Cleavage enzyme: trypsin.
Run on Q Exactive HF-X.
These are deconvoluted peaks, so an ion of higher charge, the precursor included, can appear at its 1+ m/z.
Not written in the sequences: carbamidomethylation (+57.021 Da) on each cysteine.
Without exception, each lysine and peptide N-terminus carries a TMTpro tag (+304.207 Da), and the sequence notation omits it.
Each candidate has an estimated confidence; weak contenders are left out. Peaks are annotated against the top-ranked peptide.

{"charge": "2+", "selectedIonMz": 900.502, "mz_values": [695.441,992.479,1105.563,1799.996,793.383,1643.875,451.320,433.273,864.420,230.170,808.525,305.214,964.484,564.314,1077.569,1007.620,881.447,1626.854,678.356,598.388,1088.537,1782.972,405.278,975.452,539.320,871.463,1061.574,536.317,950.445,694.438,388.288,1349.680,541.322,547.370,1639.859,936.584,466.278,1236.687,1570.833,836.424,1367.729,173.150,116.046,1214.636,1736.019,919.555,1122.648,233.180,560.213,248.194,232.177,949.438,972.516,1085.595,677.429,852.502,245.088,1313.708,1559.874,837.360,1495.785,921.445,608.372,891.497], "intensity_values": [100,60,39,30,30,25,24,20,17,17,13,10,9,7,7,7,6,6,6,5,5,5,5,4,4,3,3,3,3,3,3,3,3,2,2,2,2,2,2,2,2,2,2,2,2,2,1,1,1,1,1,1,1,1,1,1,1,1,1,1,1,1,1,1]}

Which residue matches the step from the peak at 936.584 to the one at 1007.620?
The gap equals 71.036 and corresponds to alanine (A), which has a residue mass of 71.037.

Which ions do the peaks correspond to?
305.214 is cleaved tag, 405.278 is a1, 433.273 is b1, 451.320 is y1, 536.317 is a2, 564.314 is b2, 598.388 is y2, 677.429 is y3-H2O, 678.356 is b3, 695.441 is y3, 793.383 is b4, 808.525 is y4, 836.424 is a5, 864.420 is b5, 891.497 is prec-H2O++, 919.555 is y5-NH3, 936.584 is y5, 964.484 is a6, 975.452 is b6-NH3, 992.479 is b6, 1007.620 is y6, 1077.569 is a7, 1088.537 is b7-NH3, 1105.563 is b7, 1122.648 is y7, 1236.687 is y8, 1349.680 is b9, 1367.729 is y9, 1799.996 is prec

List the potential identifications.
QMNDAQIPFK [0.99]

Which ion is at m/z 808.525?
The ion y4 accounts for m/z 808.525: the last 4 residues (IPFK), charge 1+.